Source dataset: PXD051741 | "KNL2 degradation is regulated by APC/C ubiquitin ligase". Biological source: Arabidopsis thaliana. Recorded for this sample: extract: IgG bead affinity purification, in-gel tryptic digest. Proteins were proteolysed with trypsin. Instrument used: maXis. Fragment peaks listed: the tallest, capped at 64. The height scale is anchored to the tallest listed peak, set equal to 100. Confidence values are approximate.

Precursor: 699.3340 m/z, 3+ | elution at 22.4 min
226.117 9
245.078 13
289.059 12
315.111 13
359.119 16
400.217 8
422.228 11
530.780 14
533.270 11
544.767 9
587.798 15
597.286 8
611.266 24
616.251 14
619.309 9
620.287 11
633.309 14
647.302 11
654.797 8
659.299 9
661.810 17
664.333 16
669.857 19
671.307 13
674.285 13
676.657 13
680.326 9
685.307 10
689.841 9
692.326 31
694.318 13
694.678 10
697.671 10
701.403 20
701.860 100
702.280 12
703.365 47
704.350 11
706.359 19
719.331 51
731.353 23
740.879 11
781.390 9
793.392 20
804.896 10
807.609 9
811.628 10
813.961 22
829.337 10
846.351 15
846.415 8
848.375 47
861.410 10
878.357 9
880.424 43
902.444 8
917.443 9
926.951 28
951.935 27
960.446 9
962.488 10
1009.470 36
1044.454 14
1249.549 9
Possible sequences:
1. NEDKETEKIESSSLEETK - good, 90%
Mods: none; Molecular formula: C85H142N22O39; Monoisotopic mass: 2094.9805 Da; Mass error: -0.1 ppm; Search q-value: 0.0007; Neutral mass: 2094.980 Da; Order not shown by the fragments: N1-E2, K4-E5, T6-E7, K8-I9, S13-K18
Ion assignments:
226.117 9 ?
245.078 13 ?
289.059 12 ?
315.111 13 ?
359.119 16 b3+
400.217 8 ?
422.228 11 ?
530.780 14 ?
533.270 11 ?
544.767 9 ?
587.798 15 ?
597.286 8 ?
611.266 24 ?
616.251 14 b5+
619.309 9 ?
620.287 11 ?
633.309 14 ?
647.302 11 ?
654.797 8 ?
659.299 9 ?
661.810 17 ?
664.333 16 ?
669.857 19 ?
671.307 13 ?
674.285 13 ?
676.657 13 ?
680.326 9 ?
685.307 10 ?
689.841 9 ?
692.326 31 ?
694.318 13 ?
694.678 10 ?
697.671 10 ?
701.403 20 ?
701.860 100 ?
702.280 12 ?
703.365 47 ?
704.350 11 ?
706.359 19 y6+
719.331 51 ?
731.353 23 ?
740.879 11 y13++
781.390 9 ?
793.392 20 y7+
804.896 10 ?
807.609 9 ?
811.628 10 ?
813.961 22 ?
829.337 10 ?
846.351 15 b7+
846.415 8 ?
848.375 47 ?
861.410 10 ?
878.357 9 ?
880.424 43 y8+
902.444 8 ?
917.443 9 ?
926.951 28 y16++
951.935 27 ?
960.446 9 ?
962.488 10 ?
1009.470 36 y9+
1044.454 14 ?
1249.549 9 ?